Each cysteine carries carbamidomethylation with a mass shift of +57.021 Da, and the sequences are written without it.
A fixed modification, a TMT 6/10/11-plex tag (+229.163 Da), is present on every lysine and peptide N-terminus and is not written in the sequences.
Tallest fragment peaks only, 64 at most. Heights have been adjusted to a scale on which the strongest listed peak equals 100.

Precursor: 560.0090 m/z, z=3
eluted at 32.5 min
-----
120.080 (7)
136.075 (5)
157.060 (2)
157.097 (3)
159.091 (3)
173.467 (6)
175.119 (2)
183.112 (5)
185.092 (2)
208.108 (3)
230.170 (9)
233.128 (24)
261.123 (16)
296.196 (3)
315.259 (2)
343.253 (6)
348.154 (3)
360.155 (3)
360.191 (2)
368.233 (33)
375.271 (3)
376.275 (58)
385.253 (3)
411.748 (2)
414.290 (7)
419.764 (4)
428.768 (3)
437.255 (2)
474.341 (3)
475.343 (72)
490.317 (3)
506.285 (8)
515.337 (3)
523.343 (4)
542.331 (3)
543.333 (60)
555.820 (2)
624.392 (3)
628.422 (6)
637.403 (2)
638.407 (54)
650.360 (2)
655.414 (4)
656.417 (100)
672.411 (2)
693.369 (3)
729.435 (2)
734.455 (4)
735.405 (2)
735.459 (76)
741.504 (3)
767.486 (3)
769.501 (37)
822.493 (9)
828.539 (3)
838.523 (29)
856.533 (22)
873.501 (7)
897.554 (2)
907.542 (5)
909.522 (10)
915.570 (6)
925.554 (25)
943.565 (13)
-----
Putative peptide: LAELLSSPYVK [high, 99%]
Mods: only the fixed ones
Calculated mass: 1677.0119 Da
Precursor error: -4.0 ppm
Intensity explained: 86%
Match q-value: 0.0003
Protein match: ATP-dependent RNA helicase (CTHT_0006600, G0RYG4)
Order taken from the database: none
Peak identities:
y(1) 376.275
y(2) 475.343
y(3) 638.407
y(4) 735.459
y(4)^2 368.233
y(5) 822.493
y(5)^2 411.748
y(6) 909.522
b(1) 343.253
b(2) 414.290
b(3) 543.333
b(4) 656.417
b(5) 769.501
b(6) 856.533
b(7) 943.565
b(6)-18 838.523
b(7)-18 925.554
a(1) 315.259
a(3) 515.337
a(4) 628.422
a(5) 741.504
a(6) 828.539
a(7) 915.570
internal-SP-28 157.097
internal-SP 185.092
internal-PY-28 233.128
internal-PY 261.123
internal-SPY 348.154
internal-PYV 360.191
imm Y 136.075
whole tag 230.170

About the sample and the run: The sample is from Thermochaetoides thermophila. The proteins underwent trypsin digestion. Mass spectrometer: Q Exactive Plus. Fragmentation method: HCD.